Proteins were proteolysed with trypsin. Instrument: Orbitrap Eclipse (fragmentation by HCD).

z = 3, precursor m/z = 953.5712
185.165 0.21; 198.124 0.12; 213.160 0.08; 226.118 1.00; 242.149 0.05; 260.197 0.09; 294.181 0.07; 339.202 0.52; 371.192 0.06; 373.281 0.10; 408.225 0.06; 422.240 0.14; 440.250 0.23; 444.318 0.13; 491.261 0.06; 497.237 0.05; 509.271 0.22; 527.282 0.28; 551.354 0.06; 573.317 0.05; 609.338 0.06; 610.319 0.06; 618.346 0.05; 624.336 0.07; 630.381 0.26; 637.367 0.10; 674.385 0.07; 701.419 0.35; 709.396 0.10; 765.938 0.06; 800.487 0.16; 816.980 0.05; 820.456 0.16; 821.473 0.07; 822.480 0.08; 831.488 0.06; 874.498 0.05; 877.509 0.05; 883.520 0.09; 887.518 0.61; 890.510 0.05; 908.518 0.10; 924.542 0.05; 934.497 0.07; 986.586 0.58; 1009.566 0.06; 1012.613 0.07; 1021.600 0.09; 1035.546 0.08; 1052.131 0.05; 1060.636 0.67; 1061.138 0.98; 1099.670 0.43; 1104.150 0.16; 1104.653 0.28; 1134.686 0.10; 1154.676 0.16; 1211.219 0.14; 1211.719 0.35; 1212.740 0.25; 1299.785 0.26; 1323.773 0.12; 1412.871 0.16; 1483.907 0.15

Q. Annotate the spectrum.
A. 260.20 -> y2; 373.28 -> y3; 444.32 -> y4; 630.38 -> y6; 701.42 -> y7; 800.49 -> y8; 887.52 -> y9; 986.59 -> y10; 1099.67 -> y11; 1299.79 -> y13; 1412.87 -> y14; 1483.91 -> y15; 1060.64 -> y21++; 1104.15 -> y22++; 1154.68 -> y23++; 1211.22 -> y24++; 1323.77 -> y26++; 213.16 -> b2; 551.35 -> b5; 1052.13 -> y21-NH3++; 1021.60 -> b20-NH3++; 185.17 -> a2; 198.12 -> internal PQ-CO; 226.12 -> internal PQ; 242.15 -> internal QL; 294.18 -> internal PPV; 339.20 -> internal PQL; 371.19 -> internal GEAL; 408.23 -> internal PPVN; 440.25 -> internal PQLT; 509.27 -> internal PPVNT; 527.28 -> internal PQLTS; 624.34 -> internal PQLTSP; 637.37 -> internal PPVNTK; 1061.14 -> y21++ 13C; 1104.65 -> y22++ 13C; 1211.72 -> y24++ 13C

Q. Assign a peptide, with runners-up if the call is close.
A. LVPQLTSPPVNTKALSILVSVAGEALIK 99%

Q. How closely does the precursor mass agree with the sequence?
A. m/z (calc) = 953.5704; error = +0.9 ppm.

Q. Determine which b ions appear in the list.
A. b2 and b5.

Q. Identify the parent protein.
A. Lethal (3) 80Fj, isoform A (l(3)80Fj, Q7PLL6), residues 2040 to 2067.